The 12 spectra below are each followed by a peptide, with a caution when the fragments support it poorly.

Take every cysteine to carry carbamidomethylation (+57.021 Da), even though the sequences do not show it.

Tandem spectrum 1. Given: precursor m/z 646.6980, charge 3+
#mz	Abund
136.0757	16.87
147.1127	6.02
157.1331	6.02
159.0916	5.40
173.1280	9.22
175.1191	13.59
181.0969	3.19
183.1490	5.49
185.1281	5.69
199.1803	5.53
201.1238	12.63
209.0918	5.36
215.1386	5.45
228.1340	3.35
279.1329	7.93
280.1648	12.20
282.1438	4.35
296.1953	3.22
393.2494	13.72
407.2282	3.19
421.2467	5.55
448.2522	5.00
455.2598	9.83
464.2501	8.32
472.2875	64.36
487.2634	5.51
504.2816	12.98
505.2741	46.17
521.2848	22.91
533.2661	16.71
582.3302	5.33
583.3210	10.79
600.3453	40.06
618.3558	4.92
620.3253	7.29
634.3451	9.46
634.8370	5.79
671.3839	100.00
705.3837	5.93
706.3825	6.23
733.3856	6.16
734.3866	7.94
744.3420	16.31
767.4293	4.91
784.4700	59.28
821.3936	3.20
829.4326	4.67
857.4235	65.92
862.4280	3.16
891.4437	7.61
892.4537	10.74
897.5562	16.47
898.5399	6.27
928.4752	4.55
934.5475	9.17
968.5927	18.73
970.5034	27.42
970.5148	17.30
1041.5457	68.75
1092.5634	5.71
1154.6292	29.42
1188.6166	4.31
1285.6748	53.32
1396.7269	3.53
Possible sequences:
  KIEDEEILAILAQPLSR | 90%
Formula: C86H148N22O28
Theoretical neutral mass: 1937.0833 Da
Mass error: -5.8 ppm
From protein: Curved DNA-binding protein (SMACR_01860, A0A8S8ZYR5)
Neutral mass: 1937.072 Da
Order not fixed by the main ion series: K1-E6, P14-S16
Fragment annotation: y1 175.1191; y4 472.2875; y5 600.3453; y6 671.3839; y7 784.4700; y8 897.5562; y9 968.5927; b6 744.3420; b7 857.4235; b8 970.5148; b9 1041.5457; b9^2 521.2848; b10 1154.6292; y4-17 455.2598; y4-17^2 228.1340; y5-18 582.3302; y5-17 583.3210; a7 829.4326; int LA-28 157.1331; int LS-28 173.1280; int LA 185.1281; int LS 201.1238

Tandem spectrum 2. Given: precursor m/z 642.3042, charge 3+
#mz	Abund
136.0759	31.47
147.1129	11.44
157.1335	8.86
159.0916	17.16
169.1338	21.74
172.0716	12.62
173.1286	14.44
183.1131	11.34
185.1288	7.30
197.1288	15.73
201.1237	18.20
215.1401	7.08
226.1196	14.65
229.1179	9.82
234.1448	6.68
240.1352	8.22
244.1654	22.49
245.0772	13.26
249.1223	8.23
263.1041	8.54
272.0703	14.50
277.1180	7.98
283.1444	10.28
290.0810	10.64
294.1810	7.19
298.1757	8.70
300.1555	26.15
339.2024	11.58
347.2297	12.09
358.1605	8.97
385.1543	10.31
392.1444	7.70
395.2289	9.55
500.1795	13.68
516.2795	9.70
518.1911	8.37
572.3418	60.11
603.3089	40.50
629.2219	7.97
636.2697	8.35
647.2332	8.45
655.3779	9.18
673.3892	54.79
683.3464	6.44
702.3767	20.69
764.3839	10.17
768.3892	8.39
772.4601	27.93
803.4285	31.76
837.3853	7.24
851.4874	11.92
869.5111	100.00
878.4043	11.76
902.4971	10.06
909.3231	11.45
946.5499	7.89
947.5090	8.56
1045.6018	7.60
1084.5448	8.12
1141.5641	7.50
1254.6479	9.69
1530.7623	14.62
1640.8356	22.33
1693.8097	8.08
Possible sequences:
  ECLDEFDFPVTPQLSK | 99%
Formula: C86H129N19O29S
Theoretical neutral mass: 1923.8924 Da
Mass error: -0.9 ppm
From protein: Transport protein USO1 (SMACR_09359, A0A8S8ZFR5)
Neutral mass: 1923.891 Da
Order not fixed by the main ion series: E1-C2, L3-D4, F6-D7, P12-Q13
Fragment annotation: y1 147.1129; y2 234.1448; y3 347.2297; y5 572.3418; y6 673.3892; y7 772.4601; y8 869.5111; b2 290.0810; b4 518.1911; b5 647.2332; b7 909.3231; y6-18 655.3779; b2-18 272.0703; b3-18 385.1543; b4-18 500.1795; b5-18 629.2219; int PVT 298.1757; int PQL 339.2024; int LDE 358.1605; int DEF 392.1444; int PVTP 395.2289

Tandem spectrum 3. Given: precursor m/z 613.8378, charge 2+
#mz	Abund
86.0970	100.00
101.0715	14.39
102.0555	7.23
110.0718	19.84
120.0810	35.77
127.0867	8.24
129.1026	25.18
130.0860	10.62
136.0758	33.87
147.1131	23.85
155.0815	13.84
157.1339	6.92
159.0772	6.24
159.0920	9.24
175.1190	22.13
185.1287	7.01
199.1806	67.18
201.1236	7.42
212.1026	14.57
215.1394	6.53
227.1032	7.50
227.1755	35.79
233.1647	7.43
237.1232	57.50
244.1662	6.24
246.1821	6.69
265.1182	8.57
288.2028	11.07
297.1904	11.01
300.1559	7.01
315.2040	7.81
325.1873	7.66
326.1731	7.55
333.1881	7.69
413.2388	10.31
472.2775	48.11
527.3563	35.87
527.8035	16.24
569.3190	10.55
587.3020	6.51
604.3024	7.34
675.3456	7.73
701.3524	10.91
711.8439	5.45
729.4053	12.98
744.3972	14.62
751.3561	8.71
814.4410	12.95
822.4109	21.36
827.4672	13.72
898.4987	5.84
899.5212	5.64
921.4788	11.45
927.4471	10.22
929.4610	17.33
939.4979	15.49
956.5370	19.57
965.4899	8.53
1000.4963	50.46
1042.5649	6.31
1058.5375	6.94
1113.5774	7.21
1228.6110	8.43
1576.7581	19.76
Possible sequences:
  ILADINDPEVK | 99%
Formula: C54H91N13O19
Theoretical neutral mass: 1225.6554 Da
Mass error: +4.6 ppm
From protein: Large ribosomal subunit protein mL38 (SMACR_07044, A0A8S8ZZZ6)
Neutral mass: 1225.661 Da
Order not fixed by the main ion series: P8-E9
Fragment annotation: y1 147.1131; y2 246.1821; y4 472.2775; y5 587.3020; y6 701.3524; y7 814.4410; y8 929.4610; y9 1000.4963; y10 1113.5774; b2 227.1755; b4 413.2388; y1-18 129.1026; y1-17 130.0860; a2 199.1806; int LAD 300.1559; int PEV 326.1731; L/I immonium 86.0970; E immonium 102.0555

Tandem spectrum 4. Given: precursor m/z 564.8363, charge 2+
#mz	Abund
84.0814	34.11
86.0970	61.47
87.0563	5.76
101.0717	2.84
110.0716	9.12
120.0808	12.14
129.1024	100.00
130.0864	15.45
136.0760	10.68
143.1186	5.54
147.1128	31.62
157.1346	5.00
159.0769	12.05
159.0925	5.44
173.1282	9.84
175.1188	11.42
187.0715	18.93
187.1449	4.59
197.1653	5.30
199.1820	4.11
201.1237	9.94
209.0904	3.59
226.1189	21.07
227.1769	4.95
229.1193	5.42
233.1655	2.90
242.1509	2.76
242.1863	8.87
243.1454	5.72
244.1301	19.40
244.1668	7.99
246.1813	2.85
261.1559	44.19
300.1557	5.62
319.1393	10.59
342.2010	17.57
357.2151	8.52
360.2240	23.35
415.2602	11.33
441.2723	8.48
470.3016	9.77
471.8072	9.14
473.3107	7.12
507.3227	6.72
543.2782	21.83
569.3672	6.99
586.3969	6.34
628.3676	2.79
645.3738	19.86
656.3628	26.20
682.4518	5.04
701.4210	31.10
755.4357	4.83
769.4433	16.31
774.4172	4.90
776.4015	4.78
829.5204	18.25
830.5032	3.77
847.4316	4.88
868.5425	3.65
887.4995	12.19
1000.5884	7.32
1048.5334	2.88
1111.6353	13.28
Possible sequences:
  DALKDIIVNK | 99%
Formula: C50H89N13O16
Theoretical neutral mass: 1127.6550 Da
Mass error: +2.7 ppm
From protein: Pyrroloquinoline quinone-dependent pyranose dehydrogenase beta-propeller domain-containing protein (SMACR_09305, A0A8S8ZWW0)
Neutral mass: 1127.658 Da
Order not fixed by the main ion series: none
Fragment annotation: y1 147.1128; y2 261.1559; y3 360.2240; y4 473.3107; y5 586.3969; y6 701.4210; y7 829.5204; y7^2 415.2602; y8^2 471.8072; y9^2 507.3227; b2 187.0715; b3 300.1557; b5 543.2782; b6 656.3628; b7 769.4433; y1-18 129.1024; y1-17 130.0864; y2-18 243.1454; y2-17 244.1301; y5-17 569.3672; a2 159.0769; a6 628.3676; int II-28 199.1820; int DI-28 201.1237; int II 227.1769; int DI 229.1193; int LK 242.1863; int DII 342.2010; int LKD 357.2151; int DIIV 441.2723; int LKDI 470.3016; K-17 immonium 84.0814; L/I immonium 86.0970; N immonium 87.0563

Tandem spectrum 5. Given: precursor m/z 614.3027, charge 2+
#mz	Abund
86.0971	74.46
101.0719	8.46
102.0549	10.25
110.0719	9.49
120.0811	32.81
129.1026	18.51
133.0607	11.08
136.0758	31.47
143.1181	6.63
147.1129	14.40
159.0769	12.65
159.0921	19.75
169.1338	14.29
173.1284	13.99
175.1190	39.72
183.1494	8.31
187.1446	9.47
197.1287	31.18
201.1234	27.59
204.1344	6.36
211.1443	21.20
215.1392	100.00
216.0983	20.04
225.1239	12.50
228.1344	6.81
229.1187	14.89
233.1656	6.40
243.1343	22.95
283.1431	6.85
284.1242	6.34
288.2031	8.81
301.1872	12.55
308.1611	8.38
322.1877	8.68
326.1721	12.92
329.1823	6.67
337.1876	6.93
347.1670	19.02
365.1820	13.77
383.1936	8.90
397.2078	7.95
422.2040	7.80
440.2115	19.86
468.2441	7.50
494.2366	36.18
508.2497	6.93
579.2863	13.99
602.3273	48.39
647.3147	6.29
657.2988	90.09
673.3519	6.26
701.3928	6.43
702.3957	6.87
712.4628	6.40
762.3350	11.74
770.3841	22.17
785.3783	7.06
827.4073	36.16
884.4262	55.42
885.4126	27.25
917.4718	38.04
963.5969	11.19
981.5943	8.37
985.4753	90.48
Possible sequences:
  ELTGGIYFGDR | 99%
Formula: C55H82N14O18
Theoretical neutral mass: 1226.5932 Da
Mass error: -1.9 ppm
Neutral mass: 1226.591 Da
Order not fixed by the main ion series: E1-L2, G9-D10
Fragment annotation: y1 175.1190; y3 347.1670; y4 494.2366; y5 657.2988; y6 770.3841; y7 827.4073; y8 884.4262; y9 985.4753; b2 243.1343; b2-18 225.1239; b3-18 326.1721; b4-18 383.1936; b5-18 440.2115; a1 102.0549; a2 215.1392; int TG 159.0769; int TGG 216.0983; int GGI 228.1344; int LTGG 329.1823; L/I immonium 86.0971; F immonium 120.0811; Y immonium 136.0758

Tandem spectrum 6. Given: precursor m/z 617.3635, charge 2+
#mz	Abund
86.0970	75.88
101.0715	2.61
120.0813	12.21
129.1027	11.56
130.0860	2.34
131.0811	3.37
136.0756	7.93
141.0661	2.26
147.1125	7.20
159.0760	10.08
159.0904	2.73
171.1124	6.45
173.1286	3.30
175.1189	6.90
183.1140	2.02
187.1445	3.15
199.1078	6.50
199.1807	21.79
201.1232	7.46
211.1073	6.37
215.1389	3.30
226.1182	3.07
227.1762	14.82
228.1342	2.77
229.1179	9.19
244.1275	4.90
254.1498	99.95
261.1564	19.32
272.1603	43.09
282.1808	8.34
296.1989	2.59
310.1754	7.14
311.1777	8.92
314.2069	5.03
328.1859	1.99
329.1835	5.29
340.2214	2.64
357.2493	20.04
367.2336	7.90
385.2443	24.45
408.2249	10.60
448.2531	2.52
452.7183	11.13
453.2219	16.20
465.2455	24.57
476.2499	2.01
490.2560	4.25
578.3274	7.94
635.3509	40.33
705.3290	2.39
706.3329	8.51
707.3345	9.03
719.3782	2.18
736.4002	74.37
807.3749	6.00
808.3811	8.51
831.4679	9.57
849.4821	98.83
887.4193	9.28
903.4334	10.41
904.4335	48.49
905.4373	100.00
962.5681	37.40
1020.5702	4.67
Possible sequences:
  ASLILTGLGFNK | 99%
Formula: C57H96N14O16
Theoretical neutral mass: 1232.7129 Da
Mass error: -0.3 ppm
From protein: ABC transporter domain-containing protein (SMACR_05099, A0A8S8ZWU8)
Neutral mass: 1232.712 Da
Order not fixed by the main ion series: A1-S2
Fragment annotation: y1 147.1125; y2 261.1564; y3 408.2249; y4 465.2455; y5 578.3274; y6 635.3509; y7 736.4002; y8 849.4821; y9 962.5681; b2 159.0760; b3 272.1603; b4 385.2443; y1-18 129.1027; y1-17 130.0860; y2-17 244.1275; y7-17 719.3782; y8-18 831.4679; b2-18 141.0661; b3-18 254.1498; b4-18 367.2336; a2 131.0811; a4 357.2493; int GL 171.1124; int SL-28 173.1286; int SL-18 183.1140; int LT-28 187.1445; int LI-28 199.1807; int SL 201.1232; int LT 215.1389; int LI 227.1762; int GLG 228.1342; int SLI-18 296.1989; int SLI 314.2069; int TGLG 329.1835; L/I immonium 86.0970; F immonium 120.0813

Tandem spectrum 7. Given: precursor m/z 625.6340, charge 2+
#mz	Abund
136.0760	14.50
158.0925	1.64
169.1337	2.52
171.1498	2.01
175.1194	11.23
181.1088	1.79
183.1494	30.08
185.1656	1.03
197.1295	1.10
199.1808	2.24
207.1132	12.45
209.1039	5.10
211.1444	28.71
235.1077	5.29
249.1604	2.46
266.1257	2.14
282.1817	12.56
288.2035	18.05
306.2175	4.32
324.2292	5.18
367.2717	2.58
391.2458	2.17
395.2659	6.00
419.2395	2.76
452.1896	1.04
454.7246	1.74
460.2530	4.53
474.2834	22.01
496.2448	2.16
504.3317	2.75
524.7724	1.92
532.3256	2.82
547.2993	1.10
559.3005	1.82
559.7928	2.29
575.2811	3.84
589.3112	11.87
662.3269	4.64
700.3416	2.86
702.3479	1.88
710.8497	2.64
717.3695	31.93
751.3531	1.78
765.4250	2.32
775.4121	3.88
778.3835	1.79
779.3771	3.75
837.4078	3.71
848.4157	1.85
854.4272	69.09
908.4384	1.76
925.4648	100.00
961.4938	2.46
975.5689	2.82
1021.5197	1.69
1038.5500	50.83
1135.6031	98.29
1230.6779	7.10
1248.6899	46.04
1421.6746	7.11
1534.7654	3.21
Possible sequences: unknown
Neutral mass: 1249.253 Da

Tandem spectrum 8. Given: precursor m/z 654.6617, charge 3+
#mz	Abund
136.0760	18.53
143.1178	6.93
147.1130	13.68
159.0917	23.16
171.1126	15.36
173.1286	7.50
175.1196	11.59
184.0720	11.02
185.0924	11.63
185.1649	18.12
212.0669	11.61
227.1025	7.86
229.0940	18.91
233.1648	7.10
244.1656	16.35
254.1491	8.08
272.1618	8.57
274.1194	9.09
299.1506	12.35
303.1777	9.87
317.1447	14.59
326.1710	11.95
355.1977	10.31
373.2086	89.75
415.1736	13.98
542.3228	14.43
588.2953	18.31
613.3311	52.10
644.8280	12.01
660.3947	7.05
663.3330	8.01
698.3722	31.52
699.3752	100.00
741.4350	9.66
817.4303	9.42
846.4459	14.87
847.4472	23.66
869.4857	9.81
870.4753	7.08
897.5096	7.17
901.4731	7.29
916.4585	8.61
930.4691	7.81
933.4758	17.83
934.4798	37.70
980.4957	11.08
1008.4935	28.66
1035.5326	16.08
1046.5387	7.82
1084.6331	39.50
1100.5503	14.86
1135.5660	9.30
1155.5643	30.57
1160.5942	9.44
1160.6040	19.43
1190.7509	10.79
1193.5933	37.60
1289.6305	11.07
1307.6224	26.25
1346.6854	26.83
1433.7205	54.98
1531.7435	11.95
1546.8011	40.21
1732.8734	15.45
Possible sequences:
  KPEAEAVHACKM(+15.99)GHPKR | 25%
Neutral mass: 1960.963 Da
Fragment annotation: y1 175.1196; y7 869.4857; y9 1100.5503; b3 355.1977; b9 933.4758; b9-17 916.4585

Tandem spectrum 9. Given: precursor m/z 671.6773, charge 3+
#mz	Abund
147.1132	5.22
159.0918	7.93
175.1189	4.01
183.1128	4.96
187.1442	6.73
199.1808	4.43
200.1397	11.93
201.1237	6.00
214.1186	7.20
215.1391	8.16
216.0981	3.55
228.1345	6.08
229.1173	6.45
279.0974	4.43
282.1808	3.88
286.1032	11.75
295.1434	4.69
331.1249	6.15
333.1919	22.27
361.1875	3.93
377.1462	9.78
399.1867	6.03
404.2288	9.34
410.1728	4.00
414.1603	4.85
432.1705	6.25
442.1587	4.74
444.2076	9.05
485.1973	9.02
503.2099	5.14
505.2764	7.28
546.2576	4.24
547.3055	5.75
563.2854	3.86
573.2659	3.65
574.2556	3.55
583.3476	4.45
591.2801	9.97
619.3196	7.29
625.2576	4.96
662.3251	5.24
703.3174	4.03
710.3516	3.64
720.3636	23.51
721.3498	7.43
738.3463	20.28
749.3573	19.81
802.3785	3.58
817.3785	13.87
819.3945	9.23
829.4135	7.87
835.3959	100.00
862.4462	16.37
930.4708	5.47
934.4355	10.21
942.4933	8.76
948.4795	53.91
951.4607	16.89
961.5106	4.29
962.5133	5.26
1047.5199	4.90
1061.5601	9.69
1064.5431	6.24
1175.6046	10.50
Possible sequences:
  LTNDFFVNLLDTNTAWK selected as M+1 | 90%
Formula: C93H138N22O28
Theoretical neutral mass: 2011.0051 Da
Neutral mass: 2012.010 Da (M+1 peak)
Order not fixed by the main ion series: L1-T2, N3-D4
Fragment annotation: y1 147.1132; y2 333.1919; y3 404.2288; y4 505.2764; y5 619.3196; y6 720.3636; y7 835.3959; y8 948.4795; y9 1061.5601; y10 1175.6046; b2 215.1391; b4 444.2076; b5 591.2801; b6 738.3463; b8 951.4607; b9 1064.5431; y7-18 817.3785; y8-18 930.4708; b5-18 573.2659; b5-17 574.2556; b8-17 934.4355; b9-17 1047.5199; a2 187.1442; a5 563.2854; a6 710.3516; int NL-28 200.1397; int LD-28 201.1237; int VN 214.1186; int TN 216.0981; int NL 228.1345; int LD 229.1173; int FF 295.1434; int TND 331.1249; int FVN 361.1875; int NDF 377.1462; int DFF 410.1728; int DTNT 432.1705; W immonium 159.0918

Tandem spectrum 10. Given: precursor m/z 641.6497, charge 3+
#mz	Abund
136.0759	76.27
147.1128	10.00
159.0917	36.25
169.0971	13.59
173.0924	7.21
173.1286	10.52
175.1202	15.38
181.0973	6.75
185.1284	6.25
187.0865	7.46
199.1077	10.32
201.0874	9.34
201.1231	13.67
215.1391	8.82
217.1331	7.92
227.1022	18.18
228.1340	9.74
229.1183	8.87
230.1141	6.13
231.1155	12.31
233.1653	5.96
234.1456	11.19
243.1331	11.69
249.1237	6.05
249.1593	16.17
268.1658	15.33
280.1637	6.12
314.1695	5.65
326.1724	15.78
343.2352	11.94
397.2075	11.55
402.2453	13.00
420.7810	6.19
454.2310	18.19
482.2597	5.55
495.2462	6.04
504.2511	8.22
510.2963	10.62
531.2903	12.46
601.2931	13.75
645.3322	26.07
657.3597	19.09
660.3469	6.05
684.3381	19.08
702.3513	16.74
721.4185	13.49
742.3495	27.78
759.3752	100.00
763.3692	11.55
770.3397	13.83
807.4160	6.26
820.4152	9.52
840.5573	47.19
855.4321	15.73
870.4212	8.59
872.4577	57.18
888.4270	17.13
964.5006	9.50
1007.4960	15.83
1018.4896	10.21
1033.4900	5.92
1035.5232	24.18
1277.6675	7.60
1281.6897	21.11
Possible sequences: no reliable match
Neutral mass: 1921.927 Da

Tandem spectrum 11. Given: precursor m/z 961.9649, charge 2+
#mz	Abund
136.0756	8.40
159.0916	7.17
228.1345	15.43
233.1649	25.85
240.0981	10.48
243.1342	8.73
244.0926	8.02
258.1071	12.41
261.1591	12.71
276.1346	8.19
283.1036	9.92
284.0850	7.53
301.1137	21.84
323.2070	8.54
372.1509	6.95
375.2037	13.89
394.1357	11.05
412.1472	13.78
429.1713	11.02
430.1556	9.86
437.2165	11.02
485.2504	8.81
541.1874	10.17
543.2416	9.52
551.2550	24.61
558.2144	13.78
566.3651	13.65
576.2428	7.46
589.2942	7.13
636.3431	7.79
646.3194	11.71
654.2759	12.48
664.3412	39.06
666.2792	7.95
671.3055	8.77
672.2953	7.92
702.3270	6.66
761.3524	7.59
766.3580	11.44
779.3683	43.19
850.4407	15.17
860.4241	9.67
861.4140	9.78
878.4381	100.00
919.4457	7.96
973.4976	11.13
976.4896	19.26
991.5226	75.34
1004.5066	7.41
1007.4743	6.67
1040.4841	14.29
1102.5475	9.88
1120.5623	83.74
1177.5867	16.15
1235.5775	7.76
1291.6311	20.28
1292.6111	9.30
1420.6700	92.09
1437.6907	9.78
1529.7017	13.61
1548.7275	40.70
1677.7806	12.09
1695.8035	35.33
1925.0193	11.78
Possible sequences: no peptide assigned
Neutral mass: 1921.915 Da

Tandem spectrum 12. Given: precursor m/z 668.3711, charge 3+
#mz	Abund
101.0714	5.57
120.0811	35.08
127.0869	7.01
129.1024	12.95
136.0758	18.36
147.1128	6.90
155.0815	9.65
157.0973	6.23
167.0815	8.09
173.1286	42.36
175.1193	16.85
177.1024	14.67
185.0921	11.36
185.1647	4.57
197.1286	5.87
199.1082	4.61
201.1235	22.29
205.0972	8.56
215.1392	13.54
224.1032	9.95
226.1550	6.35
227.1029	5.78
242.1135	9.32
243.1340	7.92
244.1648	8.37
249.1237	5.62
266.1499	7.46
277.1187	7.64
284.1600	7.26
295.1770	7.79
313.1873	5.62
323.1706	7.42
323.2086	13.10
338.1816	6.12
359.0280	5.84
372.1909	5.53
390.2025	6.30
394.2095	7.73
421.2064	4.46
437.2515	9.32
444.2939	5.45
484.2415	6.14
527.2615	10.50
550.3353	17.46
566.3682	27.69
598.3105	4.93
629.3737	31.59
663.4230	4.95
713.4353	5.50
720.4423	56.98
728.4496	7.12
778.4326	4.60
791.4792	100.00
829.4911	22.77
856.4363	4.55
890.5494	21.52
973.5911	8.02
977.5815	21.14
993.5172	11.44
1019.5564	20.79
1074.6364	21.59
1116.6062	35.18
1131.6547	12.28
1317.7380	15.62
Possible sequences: unassigned
Neutral mass: 2002.091 Da

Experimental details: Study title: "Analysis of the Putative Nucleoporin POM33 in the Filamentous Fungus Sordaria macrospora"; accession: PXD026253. Taxonomy: Sordaria macrospora. The study asks which proteins interact with the putative nucleoporin POM33 in Sordaria macrospora, and whether it anchors the STRIPAK complex. TagRFP-T pulldowns from a POM33-TagRFP-T complemented deletion strain were compared with a free TagRFP-T control strain, with three biological replicates in two independent experiments, followed by label-free quantification. Peptides were generated by digestion with trypsin. MS/MS acquired on Q Exactive HF. Fragment peaks have been charge-reduced to 1+ wherever their charge could be determined.